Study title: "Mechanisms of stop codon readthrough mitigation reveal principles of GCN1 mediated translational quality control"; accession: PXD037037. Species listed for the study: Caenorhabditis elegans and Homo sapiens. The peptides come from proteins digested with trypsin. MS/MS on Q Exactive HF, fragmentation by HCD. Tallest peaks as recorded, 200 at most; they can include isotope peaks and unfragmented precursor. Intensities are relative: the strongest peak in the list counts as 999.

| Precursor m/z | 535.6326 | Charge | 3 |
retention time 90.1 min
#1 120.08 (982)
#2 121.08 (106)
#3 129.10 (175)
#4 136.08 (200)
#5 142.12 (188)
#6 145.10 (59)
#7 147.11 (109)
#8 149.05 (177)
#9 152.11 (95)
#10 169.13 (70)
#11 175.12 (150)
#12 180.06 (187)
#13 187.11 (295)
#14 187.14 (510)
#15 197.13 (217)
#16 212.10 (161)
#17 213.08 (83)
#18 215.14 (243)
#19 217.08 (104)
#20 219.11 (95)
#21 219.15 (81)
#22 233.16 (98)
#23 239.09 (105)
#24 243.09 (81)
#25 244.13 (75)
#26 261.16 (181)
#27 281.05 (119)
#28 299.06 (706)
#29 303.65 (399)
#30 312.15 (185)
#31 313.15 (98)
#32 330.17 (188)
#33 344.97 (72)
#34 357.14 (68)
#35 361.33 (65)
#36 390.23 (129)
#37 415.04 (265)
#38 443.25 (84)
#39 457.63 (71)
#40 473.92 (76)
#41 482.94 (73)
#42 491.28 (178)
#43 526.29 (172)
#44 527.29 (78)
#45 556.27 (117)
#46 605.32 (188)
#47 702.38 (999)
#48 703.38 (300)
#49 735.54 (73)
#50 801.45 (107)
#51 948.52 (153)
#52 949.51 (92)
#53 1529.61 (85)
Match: LTLDTIFVPNTGK[Carboxymethyl]K, 70% / another sequence or form, 30%
Ion assignments:
Imm-F 120.08
Imm-F M+1 121.08
y1-H2O 129.10
y1 147.11
y3-NH3^2+ 187.11
a2 187.14
b2-H2O 197.13
int. PN 212.10
b2 215.14
int. DT 217.08
int. IF-CO 233.16
int. GK[Carboxymethyl] 244.13
int. IF 261.16
int. TLD-H2O 312.15
int. PNT 313.15
int. TLD 330.17
y3 390.23
b4 443.25
y4 491.28
b5-H2O 526.29
b5-H2O M+1 527.29
y5 605.32
y6 702.38
y6 M+1 703.38
y7 801.45
y8 948.52